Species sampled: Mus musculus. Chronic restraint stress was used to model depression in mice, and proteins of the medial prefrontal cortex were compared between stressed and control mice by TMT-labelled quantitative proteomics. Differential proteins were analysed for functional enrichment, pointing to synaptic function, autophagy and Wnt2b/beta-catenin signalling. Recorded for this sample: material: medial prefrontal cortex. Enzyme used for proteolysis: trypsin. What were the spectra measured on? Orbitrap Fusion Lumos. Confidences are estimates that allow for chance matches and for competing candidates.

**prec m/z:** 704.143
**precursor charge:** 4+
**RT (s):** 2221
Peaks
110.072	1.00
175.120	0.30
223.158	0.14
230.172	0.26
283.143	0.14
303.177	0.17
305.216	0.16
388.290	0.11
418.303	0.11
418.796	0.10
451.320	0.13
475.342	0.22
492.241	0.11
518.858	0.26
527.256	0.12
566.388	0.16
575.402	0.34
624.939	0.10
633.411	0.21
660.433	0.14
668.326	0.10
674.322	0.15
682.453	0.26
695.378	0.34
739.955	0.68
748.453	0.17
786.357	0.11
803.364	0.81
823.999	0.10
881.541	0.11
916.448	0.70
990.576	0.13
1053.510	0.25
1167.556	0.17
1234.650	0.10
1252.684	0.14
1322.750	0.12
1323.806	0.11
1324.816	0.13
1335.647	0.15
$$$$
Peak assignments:
imm(H) 110.072
y1+ 175.120
internal PAN 283.143
y2+ 303.177
intact tag 305.216
b2++ 418.796
b3++ 475.342
b4++ 518.858
y8++ 527.256
b5-H2O++ 566.388
b5++ 575.402
b6++ 624.939
y11++ 668.326
y5+ 674.322
b7++ 682.453
b8++ 739.955
y6+ 803.364
b10++ 823.999
y7+ 916.448
y8+ 1053.510
y9+ 1167.556
y11+ 1335.647
ID: [TMTpro]-K[TMTpro]VLSLVDDPANHIENQEQR
Match probability: 99%
Modifications: a TMTpro tag on the N-terminus and a TMTpro tag on K1 | Formula: C109[13C]14H203N31[15N]4O39 | Theoretical neutral mass: 2812.5329 Da | Bonds covered: 14 of 18 | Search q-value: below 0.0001 | From protein: Large ribosomal subunit protein mL37 (Mrpl37, Q921S7) | Position in protein: 135-153 | Organism: Mus musculus | Neutral mass: 2812.543 Da | Order taken from the database: K1-V2, P9-A10, N15-E17